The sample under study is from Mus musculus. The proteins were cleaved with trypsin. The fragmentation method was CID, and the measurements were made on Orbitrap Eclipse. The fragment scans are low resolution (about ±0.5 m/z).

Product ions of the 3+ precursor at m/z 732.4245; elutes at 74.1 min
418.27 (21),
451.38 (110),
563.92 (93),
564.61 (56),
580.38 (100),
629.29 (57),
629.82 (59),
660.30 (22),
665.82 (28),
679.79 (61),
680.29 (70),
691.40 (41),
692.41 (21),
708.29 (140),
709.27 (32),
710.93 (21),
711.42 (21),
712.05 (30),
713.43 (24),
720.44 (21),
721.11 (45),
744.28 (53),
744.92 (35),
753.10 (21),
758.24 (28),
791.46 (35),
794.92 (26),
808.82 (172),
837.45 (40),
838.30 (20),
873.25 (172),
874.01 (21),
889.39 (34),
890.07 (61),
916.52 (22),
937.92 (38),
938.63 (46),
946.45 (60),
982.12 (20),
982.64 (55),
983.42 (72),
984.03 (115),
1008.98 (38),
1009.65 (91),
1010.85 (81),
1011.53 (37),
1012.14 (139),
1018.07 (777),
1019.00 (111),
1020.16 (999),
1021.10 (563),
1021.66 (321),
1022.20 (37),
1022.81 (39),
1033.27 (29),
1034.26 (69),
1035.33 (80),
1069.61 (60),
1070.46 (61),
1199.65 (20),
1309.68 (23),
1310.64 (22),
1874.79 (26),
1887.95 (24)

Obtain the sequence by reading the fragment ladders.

A neutral mass of 2194.252 Da follows from the precursor at m/z 732.4245 with charge 3+.

y series read C-terminus first; origin at water plus a proton (19.018):
y1 451.38: +432.36 = K(+304.21)
y2 580.38: +129.00 = E
y3 708.29: +127.91 = Q
y4 837.45: +129.16 = E
y5 938.63: +101.18 = T
y6 1069.61: +130.98 = M
Going from the last y ion to the whole peptide (MH+): 1125.65 = a stretch of undetermined residues

Putting the steps together: <1125.65>MTEQEK[+304.2071]. This is not a full sequence.

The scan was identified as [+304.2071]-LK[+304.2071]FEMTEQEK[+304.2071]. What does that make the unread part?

1125.65 Da is [+304.2071]-LK[+304.2071]FE, whose residues add up to 1125.704.
The whole peptide comes to 2194.249 Da, against 2194.252 measured.

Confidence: 0.99
Labelled peaks: 808.82 (b(8) 2+), 873.25 (b(9) 2+), 708.29 (y(3)), 451.38 (y(1)), 580.38 (y(2)), 563.92 (b(4) 2+), 1069.61 (y(6)), 938.63 (y(5)), 691.40 (y(3)-NH3), 837.45 (y(4)), 709.27 (y(3) M+1), 418.27 (b(1)), 692.41 (y(3)-NH3 M+1), 838.30 (y(4) M+1)